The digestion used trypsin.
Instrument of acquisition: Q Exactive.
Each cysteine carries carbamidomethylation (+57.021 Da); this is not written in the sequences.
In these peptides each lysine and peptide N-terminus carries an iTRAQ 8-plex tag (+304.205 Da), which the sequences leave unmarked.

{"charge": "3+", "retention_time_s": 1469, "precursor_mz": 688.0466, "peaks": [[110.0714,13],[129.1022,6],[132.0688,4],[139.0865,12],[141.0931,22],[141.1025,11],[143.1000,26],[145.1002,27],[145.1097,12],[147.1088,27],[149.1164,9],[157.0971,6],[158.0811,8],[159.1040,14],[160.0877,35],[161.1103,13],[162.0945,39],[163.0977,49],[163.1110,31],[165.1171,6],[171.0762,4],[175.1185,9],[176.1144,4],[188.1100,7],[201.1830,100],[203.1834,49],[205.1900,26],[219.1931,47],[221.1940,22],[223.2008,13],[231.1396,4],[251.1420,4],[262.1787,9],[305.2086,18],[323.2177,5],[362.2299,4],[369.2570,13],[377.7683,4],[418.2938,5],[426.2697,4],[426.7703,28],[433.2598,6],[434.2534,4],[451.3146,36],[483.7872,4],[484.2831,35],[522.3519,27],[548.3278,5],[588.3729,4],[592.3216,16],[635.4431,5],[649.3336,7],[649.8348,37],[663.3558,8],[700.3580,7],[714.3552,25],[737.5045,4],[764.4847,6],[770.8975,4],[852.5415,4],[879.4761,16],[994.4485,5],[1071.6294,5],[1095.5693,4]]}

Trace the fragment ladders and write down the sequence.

Neutral mass 2061.118 Da (precursor m/z 688.0466, 3+).

y series from the C-terminal end, starting value H2O + H+ (19.018):
y1 451.3146: +432.2968 = K(+304.21)
y2 522.3519: +71.0373 = A
y3 635.4431: +113.0912 = L/I
y4 764.4847: +129.0416 = E
y? 1095.5693: +331.0846 = residues left unassigned
Last y ion to whole peptide (MH+): 966.56 = residues left unassigned

Take a proton (1.007) as the start and read the b series from the N-terminus:
b1 737.5045: +736.4972 = K(+304.21) with the terminal +304.21
b2 852.5415: +115.0370 = D

The complement of y 1095.5693 lies 115.02 from b 852.5415: D

That gives KDD[331.0846 Da]ELAK; these steps do not settle the rest. L stands for leucine or isoleucine, which have the same mass.

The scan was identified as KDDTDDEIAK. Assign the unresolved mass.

331.0846 Da is TDD, whose residues add up to 331.102.
Its calculated mass is 2061.136 Da, and the precursor gives 2061.118.

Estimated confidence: very strong
Peak assignments:
| m/z | ion |
|---|---|
| 649.8348 | b6++ |
| 451.3146 | y1+ |
| 484.2831 | b3++ |
| 426.7703 | b2++ |
| 522.3519 | y2+ |
| 714.3552 | b7++ |
| 305.2086 | cleaved tag |
| 592.3216 | b5++ |
| 369.2570 | b1++ |
| 764.4847 | y4+ |
| 635.4431 | y3+ |
| 770.8975 | b8++ |
| 852.5415 | b2+ |
| 737.5045 | b1+ |
| 1095.5693 | y7+ |